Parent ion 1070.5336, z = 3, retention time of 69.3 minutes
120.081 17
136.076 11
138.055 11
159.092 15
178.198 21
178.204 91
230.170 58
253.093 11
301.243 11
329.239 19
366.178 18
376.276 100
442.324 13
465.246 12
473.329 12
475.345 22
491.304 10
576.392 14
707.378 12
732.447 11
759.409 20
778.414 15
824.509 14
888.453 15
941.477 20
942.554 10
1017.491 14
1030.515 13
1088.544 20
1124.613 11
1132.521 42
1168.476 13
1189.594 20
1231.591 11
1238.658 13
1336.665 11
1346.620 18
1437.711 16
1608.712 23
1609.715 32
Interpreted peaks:
ion	m/z
y1	376.276
cleaved tag	230.170
b8	1132.521
b12+i	1609.715
b12	1608.712
y2	475.345
y17-17^2	1088.544
b5	759.409
b1	329.239
b10	1346.620
imm F	120.081
b6	888.453
y5	824.509
y3	576.392
b7	1017.491
y9	1238.658
b2	442.324
y8	1124.613
a1	301.243
b9	1231.591
Possible sequences: {"[+229.1629]-VLSDDEEDVDFDIIHNANDTFTVK[+229.1629]": 0.99}
Modifications: a TMT 6/10/11-plex tag on the N-terminus and a TMT 6/10/11-plex tag on K24
Molecular formula: C135[13C]8H219N31[15N]2O50
Mass error: -0.9 ppm
Share of listed intensity explained: 58%
Backbone bonds with an ion: 15 of 23
From protein: Filamin-B (Flnb, Q80X90)
Observed mass: 3208.579 Da
Stretches of unproven order: S3-D5, F11-D12, I13-H15, A17-D19, T20-F21

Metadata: The sample under study is from Mus musculus. Sample details: run type: fraction series; material: liver; genotype: Hlcs floxed; time: 24 h fasted; tmt mix: eGFP-injected control and iCre-injected Hlcs liver knockout; fraction: 16. The digesting enzyme was trypsin. Fragmentation: HCD; instrument: Orbitrap Fusion Lumos.